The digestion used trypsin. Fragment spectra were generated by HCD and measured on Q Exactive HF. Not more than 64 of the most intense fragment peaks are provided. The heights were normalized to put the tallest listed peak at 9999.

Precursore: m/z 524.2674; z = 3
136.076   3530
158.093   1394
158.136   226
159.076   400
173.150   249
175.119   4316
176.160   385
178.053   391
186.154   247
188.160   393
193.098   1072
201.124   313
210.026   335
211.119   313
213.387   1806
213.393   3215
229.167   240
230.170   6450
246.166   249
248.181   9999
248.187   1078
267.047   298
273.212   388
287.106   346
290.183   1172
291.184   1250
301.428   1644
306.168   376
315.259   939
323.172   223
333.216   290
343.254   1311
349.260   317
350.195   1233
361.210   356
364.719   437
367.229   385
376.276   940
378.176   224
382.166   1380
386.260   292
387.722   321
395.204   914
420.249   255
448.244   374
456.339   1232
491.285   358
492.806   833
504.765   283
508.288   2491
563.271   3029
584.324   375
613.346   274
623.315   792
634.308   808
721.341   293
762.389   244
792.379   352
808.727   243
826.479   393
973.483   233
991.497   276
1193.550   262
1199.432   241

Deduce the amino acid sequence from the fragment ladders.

A precursor at m/z 524.2674 with charge 3+ means a neutral mass of 1569.780 Da.

y ladder from the C-terminus, baseline water + proton = 19.018:
y1 175.119: +156.101 = R
y3 395.204: +220.085 = a gap that may be G + Y (this step gives no order)
y4 508.288: +113.084 = L/I
y5 623.315: +115.027 = D
How far from the last y ion to MH+? 947.47 = residues not identified by this step

The b-ion series, read from the N-terminus, with a start of 1.007 (one proton):
b1 361.210: +360.203 = M with the terminal +229.16
b2 448.244: +87.034 = S
b3 563.271: +115.027 = D
b4 634.308: +71.037 = A
b5 721.341: +87.033 = S
b6 792.379: +71.038 = A

Between the cleavages of b 792.379 and y 623.315, by the precursor mass: 156.10 = R

Together the steps give [+229.1629]-MSDASARDL[220.085 Da]R, with each open stretch written as its mass. Any L could be I.

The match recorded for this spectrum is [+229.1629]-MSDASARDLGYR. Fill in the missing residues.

220.085 Da is GY, whose residues add up to 220.085.
Its calculated mass is 1569.777 Da, and the precursor gives 1569.780.

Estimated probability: 99%
Peak identities: imm. Y (136.076); y1-NH3 (158.093); y1 (175.119); tag ion (230.170); a1 (333.216); b1 (361.210); y3-NH3 (378.176); y3 (395.204); a2 (420.249); b2 (448.244); y9++ (504.765); y4 (508.288); b3 (563.271); y5 (623.315); b4 (634.308); b5 (721.341); y6-NH3 (762.389); b6 (792.379); y9-NH3 (991.497); y11-NH3 (1193.550)